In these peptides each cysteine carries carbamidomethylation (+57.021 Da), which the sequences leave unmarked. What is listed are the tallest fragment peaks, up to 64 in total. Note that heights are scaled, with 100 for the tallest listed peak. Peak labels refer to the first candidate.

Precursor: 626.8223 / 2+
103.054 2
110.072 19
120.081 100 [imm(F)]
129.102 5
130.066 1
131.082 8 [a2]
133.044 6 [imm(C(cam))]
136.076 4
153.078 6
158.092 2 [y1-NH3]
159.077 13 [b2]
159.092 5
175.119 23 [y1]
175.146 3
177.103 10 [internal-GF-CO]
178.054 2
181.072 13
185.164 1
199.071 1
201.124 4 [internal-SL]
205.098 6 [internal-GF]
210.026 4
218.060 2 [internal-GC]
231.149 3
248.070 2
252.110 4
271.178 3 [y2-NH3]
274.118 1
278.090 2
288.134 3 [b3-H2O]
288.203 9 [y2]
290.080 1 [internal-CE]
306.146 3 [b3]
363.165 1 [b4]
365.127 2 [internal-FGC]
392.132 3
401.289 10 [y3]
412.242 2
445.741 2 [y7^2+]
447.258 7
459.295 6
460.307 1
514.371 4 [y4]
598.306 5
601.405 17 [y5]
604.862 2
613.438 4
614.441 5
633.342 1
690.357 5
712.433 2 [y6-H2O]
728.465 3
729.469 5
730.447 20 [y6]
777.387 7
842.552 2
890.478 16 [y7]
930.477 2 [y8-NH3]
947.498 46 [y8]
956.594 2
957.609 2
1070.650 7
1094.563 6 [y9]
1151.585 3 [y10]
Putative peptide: TGFGCESLLLR (99%)
Elemental formula: C54H89N15O17S; Calculated mass: 1251.6282 Da; Error: +1.5 ppm; Bonds covered: 10 of 10; Residues whose order the peaks leave open: none

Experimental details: The biological source of the sample is Homo sapiens. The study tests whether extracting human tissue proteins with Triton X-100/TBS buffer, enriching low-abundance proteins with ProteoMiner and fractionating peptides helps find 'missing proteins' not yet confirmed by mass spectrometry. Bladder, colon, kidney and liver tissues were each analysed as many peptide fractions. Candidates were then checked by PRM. Experimental condition: material: colon tissue; method: LC-MS/MS, Q Exactive HF. Digestion was done with trypsin. How were the ions fragmented? By HCD.